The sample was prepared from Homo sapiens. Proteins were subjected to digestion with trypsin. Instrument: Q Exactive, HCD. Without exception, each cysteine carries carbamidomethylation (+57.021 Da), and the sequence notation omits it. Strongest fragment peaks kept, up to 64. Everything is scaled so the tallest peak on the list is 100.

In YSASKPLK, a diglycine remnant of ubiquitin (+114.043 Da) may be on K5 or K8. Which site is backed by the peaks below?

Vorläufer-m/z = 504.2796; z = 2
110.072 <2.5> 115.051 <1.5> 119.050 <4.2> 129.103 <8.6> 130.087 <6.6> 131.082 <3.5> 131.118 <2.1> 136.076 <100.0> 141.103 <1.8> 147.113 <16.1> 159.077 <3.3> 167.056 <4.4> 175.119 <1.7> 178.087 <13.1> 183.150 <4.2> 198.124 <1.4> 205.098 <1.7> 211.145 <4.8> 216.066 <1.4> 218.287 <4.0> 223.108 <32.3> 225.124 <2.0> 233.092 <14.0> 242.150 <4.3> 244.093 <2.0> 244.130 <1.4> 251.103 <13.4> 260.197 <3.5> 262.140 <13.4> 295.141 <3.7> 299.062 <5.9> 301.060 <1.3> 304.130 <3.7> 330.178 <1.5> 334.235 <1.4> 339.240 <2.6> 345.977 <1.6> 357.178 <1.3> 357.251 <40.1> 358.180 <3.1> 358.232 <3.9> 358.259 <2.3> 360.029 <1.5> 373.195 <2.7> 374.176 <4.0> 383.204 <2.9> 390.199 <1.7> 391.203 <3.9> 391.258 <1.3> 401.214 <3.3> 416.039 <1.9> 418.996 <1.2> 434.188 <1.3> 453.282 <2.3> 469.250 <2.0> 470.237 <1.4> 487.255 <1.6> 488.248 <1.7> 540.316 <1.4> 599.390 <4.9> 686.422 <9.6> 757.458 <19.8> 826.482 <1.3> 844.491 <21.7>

The observation of y1 at 147.113, y2 at 260.197 and y3 at 357.251 is consistent with K5 and inconsistent with K8. With the modification at K5, the peptide reads YSASK(gg)PLK.

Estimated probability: 0.99
Annotated peaks:
mz,ion
147.113,y1
260.197,y2
357.251,y3
599.390,y4
686.422,y5
757.458,y6
844.491,y7
251.103,b2
129.103,y1-H2O
130.087,y1-NH3
339.240,y3-H2O
826.482,y7-H2O
233.092,b2-H2O
304.130,b3-H2O
223.108,a2
131.082,internal SA-CO
159.077,internal SA
183.150,internal PL-CO
211.145,internal PL
330.178,internal SK(gg)
383.204,internal ASK(gg)-H2O
401.214,internal ASK(gg)
453.282,internal K(gg)PL
488.248,internal SASK(gg)
540.316,internal SK(gg)PL
136.076,imm(Y)